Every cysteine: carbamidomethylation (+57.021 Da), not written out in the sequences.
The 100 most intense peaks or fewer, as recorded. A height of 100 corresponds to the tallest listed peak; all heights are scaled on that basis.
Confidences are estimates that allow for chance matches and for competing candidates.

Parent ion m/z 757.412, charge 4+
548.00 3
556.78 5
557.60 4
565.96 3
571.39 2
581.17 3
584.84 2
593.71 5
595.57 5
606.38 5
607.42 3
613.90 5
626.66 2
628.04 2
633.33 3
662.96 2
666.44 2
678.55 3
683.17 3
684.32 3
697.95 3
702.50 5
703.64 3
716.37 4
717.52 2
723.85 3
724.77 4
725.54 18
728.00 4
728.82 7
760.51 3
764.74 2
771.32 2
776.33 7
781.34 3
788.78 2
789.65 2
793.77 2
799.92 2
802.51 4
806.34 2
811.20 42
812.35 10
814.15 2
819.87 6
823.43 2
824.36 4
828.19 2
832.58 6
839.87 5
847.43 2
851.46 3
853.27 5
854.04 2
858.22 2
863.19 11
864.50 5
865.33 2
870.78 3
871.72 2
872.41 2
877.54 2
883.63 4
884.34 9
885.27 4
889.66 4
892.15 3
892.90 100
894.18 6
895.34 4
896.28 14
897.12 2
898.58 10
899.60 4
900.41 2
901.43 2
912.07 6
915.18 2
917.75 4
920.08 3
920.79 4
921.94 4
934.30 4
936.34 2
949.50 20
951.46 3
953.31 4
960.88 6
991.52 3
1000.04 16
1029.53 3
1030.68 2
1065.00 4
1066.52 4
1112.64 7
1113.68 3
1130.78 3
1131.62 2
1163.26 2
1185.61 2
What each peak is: 571.39 -> b5 | 606.38 -> y5 | 702.50 -> b6 | 703.64 -> b6 isotope | 811.20 -> y15 2+ | 884.34 -> y16-NH3 2+ | 892.90 -> y16 2+ or b24 3+ | 896.28 -> y24 3+ | 898.58 -> b8 | 899.60 -> b8 isotope | 949.50 -> y17 2+ | 1000.04 -> y18 2+ | 1029.53 -> b9 | 1030.68 -> b9 isotope
Peptide matches:
  DLLKTMPVMTIYTASRTLQGAEVRKGF (99%)
Chemical formula: C134H224N36O39S2
Calculated monoisotopic mass: 3025.6093 Da
Bonds covered: 8 of 26
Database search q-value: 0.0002
Protein: Lanosterol 14-alpha demethylase erg11 (erg11, Q09736)
Precursor neutral mass: 3025.619 Da

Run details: Sample origin: Schizosaccharomyces pombe OY26. Conditions of this sample: strain: oy26; material: whole cell lysate; extract: in-gel digest with AspN. The sample was digested using Asp-N. How were the spectra acquired? On LTQ Orbitrap Elite, using CID. Fragments were measured at unit resolution, so match them within 0.5 m/z.